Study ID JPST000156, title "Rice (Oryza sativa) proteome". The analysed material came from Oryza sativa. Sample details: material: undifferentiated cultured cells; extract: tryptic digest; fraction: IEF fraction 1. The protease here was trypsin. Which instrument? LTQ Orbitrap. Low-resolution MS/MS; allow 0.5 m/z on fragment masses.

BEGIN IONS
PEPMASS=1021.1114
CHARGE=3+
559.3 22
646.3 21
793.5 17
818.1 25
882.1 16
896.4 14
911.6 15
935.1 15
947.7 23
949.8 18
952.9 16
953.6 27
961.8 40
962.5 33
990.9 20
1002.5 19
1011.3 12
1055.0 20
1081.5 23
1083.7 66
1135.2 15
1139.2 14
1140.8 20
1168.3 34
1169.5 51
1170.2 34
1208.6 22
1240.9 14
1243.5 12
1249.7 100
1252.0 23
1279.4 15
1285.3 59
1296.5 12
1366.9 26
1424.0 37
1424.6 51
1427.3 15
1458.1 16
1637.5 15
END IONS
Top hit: TLDYAC[+57.0215]GDGADC[+57.0215]KPIQQSGAC[+57.0215]FSPDTVK
Confidence in the match: 99%
Lower-ranked matches: none
PTMs: carbamidomethylation on C6, carbamidomethylation on C12 and carbamidomethylation on C21
Theoretical neutral mass: 3060.3263 Da
Intensity explained: 80%
Cleavages seen: 18 of 27
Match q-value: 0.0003
Protein match: Expressed protein (OSJNBb0081K01.7, A0A0P0W3V1)
Location: 41-68
Protein's organism: Oryza sativa
Precursor neutral mass: 3060.312 Da
Fragment ions: y5 559.3 | y6 646.3 | y7 793.5 | y15^2 818.1 | y16^2 882.1 | b8 896.4 | y25^3 911.6 | b17^2 947.7 | y26^3 949.8 | y8 953.6 | y17^2 961.8 | b18^2 990.9 | b20^2 or y19^2 1055.0 | y10 1081.5 | y20^2 1083.7 | b21^2 1135.2 | b11 1139.2 | y11 1168.3 | y22^2 1169.5 | b22^2 1208.6 | y23^2 1249.7 | b23^2 1252.0 | y24^2 1285.3 | y12 1296.5 | y25^2 1366.9 | y26^2 1424.0 | y13 1424.6 | b27^2 1458.1 | b15 1637.5